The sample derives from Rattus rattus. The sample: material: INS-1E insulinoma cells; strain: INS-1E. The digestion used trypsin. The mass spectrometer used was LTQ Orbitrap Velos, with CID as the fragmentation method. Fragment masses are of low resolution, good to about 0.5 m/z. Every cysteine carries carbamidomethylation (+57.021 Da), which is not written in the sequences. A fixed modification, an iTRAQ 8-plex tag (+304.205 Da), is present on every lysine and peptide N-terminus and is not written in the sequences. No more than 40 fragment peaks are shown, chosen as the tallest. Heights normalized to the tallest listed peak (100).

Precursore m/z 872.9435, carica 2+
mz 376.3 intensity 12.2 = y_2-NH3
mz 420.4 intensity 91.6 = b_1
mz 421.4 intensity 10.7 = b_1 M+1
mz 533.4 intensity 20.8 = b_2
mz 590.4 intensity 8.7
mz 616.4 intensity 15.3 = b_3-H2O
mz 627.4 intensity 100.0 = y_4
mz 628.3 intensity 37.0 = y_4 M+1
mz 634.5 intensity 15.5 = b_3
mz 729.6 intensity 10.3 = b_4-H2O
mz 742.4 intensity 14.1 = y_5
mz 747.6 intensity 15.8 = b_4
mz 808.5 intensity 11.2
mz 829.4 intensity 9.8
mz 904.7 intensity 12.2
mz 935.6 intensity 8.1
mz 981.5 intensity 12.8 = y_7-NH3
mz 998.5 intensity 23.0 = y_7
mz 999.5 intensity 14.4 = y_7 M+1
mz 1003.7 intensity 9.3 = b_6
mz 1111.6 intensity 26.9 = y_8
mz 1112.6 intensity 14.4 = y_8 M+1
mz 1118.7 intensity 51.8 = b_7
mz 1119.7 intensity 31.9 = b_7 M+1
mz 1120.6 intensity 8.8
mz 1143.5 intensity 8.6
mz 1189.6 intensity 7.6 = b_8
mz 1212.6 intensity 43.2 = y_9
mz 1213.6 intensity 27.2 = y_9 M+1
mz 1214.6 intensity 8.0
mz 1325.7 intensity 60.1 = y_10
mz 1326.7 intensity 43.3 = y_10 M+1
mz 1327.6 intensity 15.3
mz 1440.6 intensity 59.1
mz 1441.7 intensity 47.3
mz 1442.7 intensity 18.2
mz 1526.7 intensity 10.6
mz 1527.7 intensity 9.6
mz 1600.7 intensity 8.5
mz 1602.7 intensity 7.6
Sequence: DITLQQDAYW(+31.99)R (0.85)
Monoisotopic mass: 1743.8735 Da
Mass error: -0.6 ppm
Intensity explained: 74%
Backbone bonds with an ion: 7 of 10
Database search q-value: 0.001
Neutral mass: 1743.872 Da